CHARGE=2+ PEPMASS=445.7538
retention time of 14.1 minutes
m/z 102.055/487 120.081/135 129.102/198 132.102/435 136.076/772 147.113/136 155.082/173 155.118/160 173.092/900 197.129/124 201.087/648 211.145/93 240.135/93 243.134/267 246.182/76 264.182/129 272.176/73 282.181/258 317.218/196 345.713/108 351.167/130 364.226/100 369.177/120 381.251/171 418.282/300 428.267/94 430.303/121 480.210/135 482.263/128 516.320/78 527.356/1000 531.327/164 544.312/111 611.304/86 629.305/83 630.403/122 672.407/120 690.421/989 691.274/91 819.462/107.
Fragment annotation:
| m/z | ion |
|---|---|
| 102.06 | imm E |
| 129.10 | y1-H2O |
| 136.08 | imm Y |
| 147.11 | y1 |
| 173.09 | a2 |
| 201.09 | b2 |
| 211.15 | PL internal |
| 246.18 | y2 |
| 264.18 | y5 2+ |
| 282.18 | PLA internal |
| 317.22 | y3 |
| 345.71 | y6 2+ |
| 381.25 | PLAV internal |
| 430.30 | y4 |
| 527.36 | y5 |
| 690.42 | y6 |
| 819.46 | y7 |
ID: AEYPLAVK (confidence 99%)
PTMs: none
Molecular formula: C42H67N9O12
Monoisotopic mass: 889.4909 Da
Bond coverage: 7 of 7
Observed mass: 889.493 Da
Order not fixed by the main ion series: none

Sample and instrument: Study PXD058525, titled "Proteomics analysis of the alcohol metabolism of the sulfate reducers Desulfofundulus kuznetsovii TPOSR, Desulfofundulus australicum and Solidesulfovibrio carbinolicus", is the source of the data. Sample conditions: organism: Desulfofundulus kuznetsovii; strain: TPOSR; material: cells; genotype: wild type; treatment: electron donor: lactate (control); dose: 20 mM; time: mid-exponential phase; setting: 55 °C. Proteolytic enzyme: trypsin. Recorded with HCD fragmentation (instrument: Orbitrap Exploris 480).